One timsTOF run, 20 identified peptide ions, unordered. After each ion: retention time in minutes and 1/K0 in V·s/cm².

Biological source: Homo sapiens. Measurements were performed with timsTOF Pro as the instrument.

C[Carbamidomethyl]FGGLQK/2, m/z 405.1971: 24.9 min, 1/K0 0.765
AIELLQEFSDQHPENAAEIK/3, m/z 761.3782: 70.3 min, 1/K0 0.978
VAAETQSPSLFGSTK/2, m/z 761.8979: 44.9 min, 1/K0 1.016
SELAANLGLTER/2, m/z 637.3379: 51.9 min, 1/K0 0.941
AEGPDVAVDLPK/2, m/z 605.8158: 50.8 min, 1/K0 0.960
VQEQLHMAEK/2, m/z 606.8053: 22.3 min, 1/K0 0.925
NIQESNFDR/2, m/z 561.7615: 27.0 min, 1/K0 0.873
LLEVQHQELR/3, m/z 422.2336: 33.9 min, 1/K0 0.772
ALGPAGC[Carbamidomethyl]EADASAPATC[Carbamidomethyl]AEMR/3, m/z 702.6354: 45.1 min, 1/K0 1.009
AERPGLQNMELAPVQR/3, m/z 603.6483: 47.6 min, 1/K0 0.825
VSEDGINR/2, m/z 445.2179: 17.7 min, 1/K0 0.786
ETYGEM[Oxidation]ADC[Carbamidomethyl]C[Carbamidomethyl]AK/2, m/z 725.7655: 21.0 min, 1/K0 0.967
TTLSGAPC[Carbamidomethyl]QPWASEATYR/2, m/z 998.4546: 55.0 min, 1/K0 1.148
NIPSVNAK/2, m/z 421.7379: 24.3 min, 1/K0 0.786
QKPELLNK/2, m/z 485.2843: 17.3 min, 1/K0 0.835
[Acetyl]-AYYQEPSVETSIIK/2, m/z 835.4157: 72.4 min, 1/K0 1.083
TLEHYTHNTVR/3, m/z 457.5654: 17.8 min, 1/K0 0.813
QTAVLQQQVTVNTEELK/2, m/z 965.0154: 54.7 min, 1/K0 1.133
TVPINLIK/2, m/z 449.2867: 51.8 min, 1/K0 0.810
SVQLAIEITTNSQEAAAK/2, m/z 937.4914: 60.2 min, 1/K0 1.207